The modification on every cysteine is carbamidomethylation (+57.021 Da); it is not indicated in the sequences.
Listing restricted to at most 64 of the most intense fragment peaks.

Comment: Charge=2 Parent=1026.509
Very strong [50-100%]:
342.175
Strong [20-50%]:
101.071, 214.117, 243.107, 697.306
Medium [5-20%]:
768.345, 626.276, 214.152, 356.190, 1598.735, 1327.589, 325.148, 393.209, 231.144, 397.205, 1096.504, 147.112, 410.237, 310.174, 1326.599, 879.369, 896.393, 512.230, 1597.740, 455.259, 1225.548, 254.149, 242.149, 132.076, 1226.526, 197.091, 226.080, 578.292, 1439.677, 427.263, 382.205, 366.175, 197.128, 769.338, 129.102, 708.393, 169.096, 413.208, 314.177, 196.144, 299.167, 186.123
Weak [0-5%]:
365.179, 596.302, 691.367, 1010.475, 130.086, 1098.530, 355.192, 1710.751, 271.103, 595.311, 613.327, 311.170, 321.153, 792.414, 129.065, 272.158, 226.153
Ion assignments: imm. Q = 101.071 | y1-H2O = 129.102 | y1-NH3 = 130.086 | y1 = 147.112 | a2 = 186.123 | b2-NH3 = 197.091 | b2 = 214.117 | internal QI-CO = 214.152 | internal QI = 242.149 | internal NQ = 243.107 | internal IGT-H2O = 254.149 | internal IGT = 272.158 | internal QIG = 299.167 | y2 = 310.174 | a3 = 314.177 | b3-NH3 = 325.148 | b3 = 342.175 | internal NQI = 356.190 | y3 = 397.205 | internal NQIG = 413.208 | a4 = 427.263 | b4 = 455.259 | y4 = 512.230 | b6-H2O = 595.311 | b6-NH3 = 596.302 | b6 = 613.327 | y5 = 626.276 | y6 = 697.306 | b7-H2O = 708.393 | y7 = 768.345 | y8-NH3 = 879.369 | y8 = 896.393 | y10 = 1096.504 | y12 = 1326.599 | y13 = 1439.677 | y15 = 1597.740 | y15 13C = 1598.735
Proposed peptide: VNQIGTLSE[Methyl]SIQAANDSYK
P(correct): 75%
Other contenders: another sequence or form (25%)

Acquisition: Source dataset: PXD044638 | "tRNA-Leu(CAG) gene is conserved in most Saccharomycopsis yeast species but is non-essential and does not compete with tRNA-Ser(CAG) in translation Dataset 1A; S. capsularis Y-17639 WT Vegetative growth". This sample is of Saccharomycopsis capsularis origin. The study tests whether the conserved tRNA-Leu(CAG) gene in Saccharomycopsis yeasts leads to leucine translation of CUG codons, which are normally read as serine. This dataset holds proteomics of wild-type S. capsularis grown vegetatively on YPD agar, measured as whole cell lysates or pseudo-fractions. Cells scraped from plates, lysed and digested with LysC/trypsin using Preomics iST kit, with or without iST column fractionation; C18 nanoLC (60 or 180 min gradient) on Q Exactive, data-dependent top-12 HCD. Recorded for this sample: strain: NRRL Y-17639; genotype: wild type; material: cells; medium: YPD agar; time: vegetative growth, 3 days. Digest: trypsin. Mass spectrometer Q Exactive, fragmentation HCD.